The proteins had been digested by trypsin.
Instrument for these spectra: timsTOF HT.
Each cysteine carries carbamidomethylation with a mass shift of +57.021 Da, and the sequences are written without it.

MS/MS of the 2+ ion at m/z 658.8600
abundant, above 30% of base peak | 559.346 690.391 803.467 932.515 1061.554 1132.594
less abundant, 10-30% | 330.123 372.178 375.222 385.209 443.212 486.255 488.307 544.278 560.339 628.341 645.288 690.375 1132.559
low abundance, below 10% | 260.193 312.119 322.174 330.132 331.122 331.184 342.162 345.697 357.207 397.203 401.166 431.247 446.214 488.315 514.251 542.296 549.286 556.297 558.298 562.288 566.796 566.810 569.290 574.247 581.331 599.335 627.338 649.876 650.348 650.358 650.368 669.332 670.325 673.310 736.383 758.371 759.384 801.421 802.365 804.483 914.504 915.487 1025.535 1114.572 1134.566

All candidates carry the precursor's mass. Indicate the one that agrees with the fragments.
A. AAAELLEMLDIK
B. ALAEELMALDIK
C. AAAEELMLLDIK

The answer is B. Matching the b and y ions to the spectrum gives 4 for A, 15 for B and 3 for C.

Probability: 99%
Peak annotations:
1132.59: y(10)
932.52: y(8)
559.35: y(5)
690.39: y(6)
803.47: y(7)
1061.55: y(9)
375.22: y(3)
443.21: LAEE internal
372.18: EEL internal
385.21: b(4)
488.31: y(4)
486.26: a(5)
758.37: b(7)
627.34: b(6)
1114.57: y(10)-H2O
914.50: y(8)-H2O
514.25: b(5)
915.49: y(8)-NH3
357.21: y(3)-H2O
312.12: AEE-H2O internal
566.80: y(10)++
330.13: AEE internal
345.70: y(6)++
260.19: y(2)
650.35: prec-NH3++